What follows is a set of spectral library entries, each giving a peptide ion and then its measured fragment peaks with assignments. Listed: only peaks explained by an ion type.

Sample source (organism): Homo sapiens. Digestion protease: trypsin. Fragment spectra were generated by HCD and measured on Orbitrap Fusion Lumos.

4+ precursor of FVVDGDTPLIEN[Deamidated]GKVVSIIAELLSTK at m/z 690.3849
761.44 (100) "y7",
219.15 (66) "a2",
247.14 (49) "b2",
874.53 (49) "y8",
448.28 (45) "y4",
734.34 (44) "b7",
335.19 (38) "y3",
561.36 (31) "y5",
944.48 (31) "b9",
851.49 (30) "y16++",
1173.72 (28) "y11",
672.40 (24) "y6-H2O",
1074.65 (24) "y10",
1013.10 (24) "y19++",
842.99 (22) "y16-NH3++",
787.47 (15) "y15++ M+1",
842.49 (14) "y16-H2O++",
314.17 (13) "internal VVD",
243.13 (12) "internal IE",
786.97 (12) "y15++",
716.33 (11) "b7-H2O",
157.13 (10) "internal IA-CO",
201.09 (10) "internal AE",
387.15 (10) "internal VDGD",
793.41 (9) "b15++",
1207.17 (9) "y23++",
211.14 (8) "internal PL",
729.45 (8) "y14++",
248.16 (8) "y2",
400.22 (8) "internal N[Deamidated]GKV",
964.58 (8) "y18++",
227.18 (8) "internal LI",
389.13 (7) "internal DGDT",
185.13 (7) "internal IA",
633.29 (7) "b6",
1057.55 (7) "b10",
461.24 (7) "b4",
199.18 (7) "internal LI-CO",
427.26 (7) "internal IIAE"
Est. probability: 98%

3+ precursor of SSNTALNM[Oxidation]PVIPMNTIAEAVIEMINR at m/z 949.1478
1145.60 (100) "y10",
775.41 (55) "y6",
945.52 (50) "y8",
1074.56 (43) "y9",
874.48 (42) "y7",
662.33 (34) "y5",
1144.57 (32) "b11",
444.19 (23) "internal PMNT",
343.14 (22) "internal PMN",
533.29 (22) "y4",
1127.54 (17) "b11-NH3",
818.34 (17) "b8-NH3",
835.36 (17) "b8",
1701.86 (15) "y15",
197.13 (14) "internal PV",
289.16 (14) "y2",
1258.68 (13) "y11",
402.25 (13) "y3",
1128.57 (11) "y10-NH3",
175.12 (10) "y1",
169.13 (10) "internal PV-CO",
229.10 (9) "internal PM",
1032.48 (9) "b10 M+1",
443.19 (9) "b5-H2O",
1031.48 (8) "b10",
557.27 (8) "internal PMNTI",
461.20 (7) "b5",
817.35 (7) "b8-H2O",
216.10 (6) "internal NT",
458.21 (6) "internal NM[Oxidation]PV",
215.14 (6) "internal TI",
628.32 (6) "internal PMNTIA"
Est. probability: 99%